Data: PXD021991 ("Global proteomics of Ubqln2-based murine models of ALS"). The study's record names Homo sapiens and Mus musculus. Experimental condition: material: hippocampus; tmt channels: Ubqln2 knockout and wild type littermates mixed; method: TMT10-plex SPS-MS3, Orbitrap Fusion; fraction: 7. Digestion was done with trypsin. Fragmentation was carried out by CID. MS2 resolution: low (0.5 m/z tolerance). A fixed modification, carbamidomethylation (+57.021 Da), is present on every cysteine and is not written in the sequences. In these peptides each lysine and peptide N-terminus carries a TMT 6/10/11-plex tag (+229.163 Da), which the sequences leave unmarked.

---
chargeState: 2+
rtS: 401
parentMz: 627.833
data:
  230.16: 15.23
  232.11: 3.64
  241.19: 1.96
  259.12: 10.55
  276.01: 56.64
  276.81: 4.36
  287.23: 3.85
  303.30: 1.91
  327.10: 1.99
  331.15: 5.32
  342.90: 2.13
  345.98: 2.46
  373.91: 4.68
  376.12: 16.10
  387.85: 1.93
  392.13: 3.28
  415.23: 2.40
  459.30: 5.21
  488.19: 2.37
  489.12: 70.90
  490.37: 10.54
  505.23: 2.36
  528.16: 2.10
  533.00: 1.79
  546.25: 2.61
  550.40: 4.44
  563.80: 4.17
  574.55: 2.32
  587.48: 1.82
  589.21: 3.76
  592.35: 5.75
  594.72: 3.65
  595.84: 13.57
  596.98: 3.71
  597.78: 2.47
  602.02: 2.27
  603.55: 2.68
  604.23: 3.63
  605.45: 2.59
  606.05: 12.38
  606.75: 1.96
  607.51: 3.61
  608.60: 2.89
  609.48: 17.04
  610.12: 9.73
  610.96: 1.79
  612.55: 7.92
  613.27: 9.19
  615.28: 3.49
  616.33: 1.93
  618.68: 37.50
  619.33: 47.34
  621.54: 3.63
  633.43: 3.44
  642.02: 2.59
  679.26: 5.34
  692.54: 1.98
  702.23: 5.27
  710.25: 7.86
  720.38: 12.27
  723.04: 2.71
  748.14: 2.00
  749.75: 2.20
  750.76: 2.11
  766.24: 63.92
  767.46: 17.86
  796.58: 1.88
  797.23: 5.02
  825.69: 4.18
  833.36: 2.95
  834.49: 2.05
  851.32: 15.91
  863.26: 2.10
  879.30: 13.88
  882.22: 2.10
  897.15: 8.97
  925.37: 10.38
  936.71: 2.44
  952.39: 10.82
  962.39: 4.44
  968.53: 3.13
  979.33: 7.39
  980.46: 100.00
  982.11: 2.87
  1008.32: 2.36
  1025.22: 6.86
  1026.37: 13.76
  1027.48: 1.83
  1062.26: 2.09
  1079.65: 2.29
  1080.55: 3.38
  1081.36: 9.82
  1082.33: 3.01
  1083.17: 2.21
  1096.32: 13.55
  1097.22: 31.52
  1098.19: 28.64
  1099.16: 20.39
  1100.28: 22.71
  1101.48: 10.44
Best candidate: GSDSSSEK
Reliability: firm
Mods: only the fixed ones; Calculated mass: 1253.6505 Da; Share of listed intensity explained: 26%; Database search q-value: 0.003; Order not fixed by the main ion series: G1-D3
Ions assigned:
| m/z | ion |
|---|---|
| 376.12 | y(1) |
| 505.23 | y(2) |
| 592.35 | y(3) |
| 679.26 | y(4) |
| 766.24 | y(5) |
| 489.12 | b(3) |
| 879.30 | b(7) |
| 488.19 | y(2)-NH3 |
| 863.26 | y(6)-H2O |
| 259.12 | a(1) |
| 851.32 | a(7) |
| 618.68 | precursor-H2O^2+ |